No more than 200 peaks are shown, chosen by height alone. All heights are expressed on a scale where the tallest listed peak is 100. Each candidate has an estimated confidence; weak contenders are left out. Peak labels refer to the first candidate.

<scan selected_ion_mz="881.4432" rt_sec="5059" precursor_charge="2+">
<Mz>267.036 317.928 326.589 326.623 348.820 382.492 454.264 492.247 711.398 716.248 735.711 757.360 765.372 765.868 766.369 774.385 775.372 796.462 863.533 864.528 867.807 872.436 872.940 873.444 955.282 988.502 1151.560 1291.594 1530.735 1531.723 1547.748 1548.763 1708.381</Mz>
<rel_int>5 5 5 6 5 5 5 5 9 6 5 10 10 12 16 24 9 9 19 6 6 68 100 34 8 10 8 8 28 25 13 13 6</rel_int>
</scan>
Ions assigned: 454.264 y5; 711.398 y7; 988.502 y10; 1151.560 y11; 774.385 b7; 1547.748 b15; 757.360 b7-NH3; 1291.594 b12-NH3; 1530.735 b15-NH3; 765.372 b15-H2O²⁺; 765.868 b15-NH3²⁺; 872.436 precursor-H2O²⁺; 872.940 precursor-NH3²⁺; 766.369 b15-NH3²⁺ iso1; 873.444 precursor-NH3²⁺ iso1; 1548.763 b15 iso1
Peptide: QPVAQSYGGYKEPAAPV
Confidence in the match: strong
Modifications: none | Formula: C80H120N20O25 | Mass error: -0.9 ppm | Bond coverage: 5 of 16 | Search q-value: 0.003 | Neutral mass: 1760.872 Da | Stretches of unproven order: Q1-S6, G8-Y10, K11-E12, P13-A15, P16-V17

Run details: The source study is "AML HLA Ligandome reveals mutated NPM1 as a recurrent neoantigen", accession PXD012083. Origin (species): Homo sapiens. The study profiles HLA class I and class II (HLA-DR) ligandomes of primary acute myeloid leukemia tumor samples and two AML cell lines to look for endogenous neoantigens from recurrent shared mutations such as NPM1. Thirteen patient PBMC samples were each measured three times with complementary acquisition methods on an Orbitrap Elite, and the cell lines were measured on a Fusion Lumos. Cell lysis, HLA class I capture with W6/32 or HLA-DR capture with L243 on Protein A Sepharose, acetic acid elution, MWCO filtration, C18 StageTip desalting; nanoLC-MS/MS on in-house C18 columns, Orbitrap Elite (patients) or Fusion Lumos (cell lines). Sample details: material: peripheral blood mononuclear cells; clinical group: acute myeloid leukemia; extract: HLA-bound peptides (immunoprecipitation). There was no protease digestion in this experiment. Fragment ions were generated by CID.